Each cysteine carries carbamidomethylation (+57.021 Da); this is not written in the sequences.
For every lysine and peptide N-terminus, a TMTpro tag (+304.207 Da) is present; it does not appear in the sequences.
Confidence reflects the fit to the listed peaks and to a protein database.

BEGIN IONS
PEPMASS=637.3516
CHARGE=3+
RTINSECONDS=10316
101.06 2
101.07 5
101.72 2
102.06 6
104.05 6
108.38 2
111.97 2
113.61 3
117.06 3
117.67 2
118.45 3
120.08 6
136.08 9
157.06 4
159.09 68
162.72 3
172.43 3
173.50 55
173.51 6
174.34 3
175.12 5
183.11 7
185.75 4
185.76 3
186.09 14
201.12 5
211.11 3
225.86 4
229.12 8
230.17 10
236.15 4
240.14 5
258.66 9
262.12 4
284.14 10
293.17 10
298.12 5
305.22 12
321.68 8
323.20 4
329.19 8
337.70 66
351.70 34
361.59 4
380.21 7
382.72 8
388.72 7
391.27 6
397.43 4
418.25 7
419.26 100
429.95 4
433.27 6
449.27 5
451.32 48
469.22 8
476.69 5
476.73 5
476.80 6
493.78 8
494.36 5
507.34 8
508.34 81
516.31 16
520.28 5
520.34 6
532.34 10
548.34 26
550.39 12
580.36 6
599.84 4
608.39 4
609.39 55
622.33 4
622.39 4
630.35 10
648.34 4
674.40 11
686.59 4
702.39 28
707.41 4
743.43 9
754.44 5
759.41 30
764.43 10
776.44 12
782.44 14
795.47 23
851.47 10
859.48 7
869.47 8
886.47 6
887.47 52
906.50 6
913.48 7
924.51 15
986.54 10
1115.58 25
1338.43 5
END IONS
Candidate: NPWGQVEWTGK (secure, 99%)
Calculated mass: 1909.0343 Da; Error: -0.7 ppm; Backbone bonds with an ion: 10 of 10; Neutral mass: 1909.033 Da
Ions assigned: imm Q at 101.07, imm E at 102.06, imm W at 159.09, int GQ at 186.09, int VE-CO at 201.12, int VE-H2O at 211.11, int VE at 229.12, int PW at 284.14, whole tag at 305.22, a1 at 391.27, b1 at 419.26, y1 at 451.32, int PWGQ at 469.22, y2 at 508.34, b2 at 516.31, y3 at 609.39, a3 at 674.40, b3 at 702.39, b4 at 759.41, y4 at 795.47, a5 at 859.48, b5-H2O at 869.47, b5 at 887.47, y5-H2O at 906.50, y5 at 924.51, b6 at 986.54, b7 at 1115.58

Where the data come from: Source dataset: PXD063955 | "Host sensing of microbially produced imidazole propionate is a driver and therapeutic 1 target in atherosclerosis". Species: Mus musculus. Digestion was done with trypsin. Spectra from Orbitrap Fusion, fragmentation method HCD.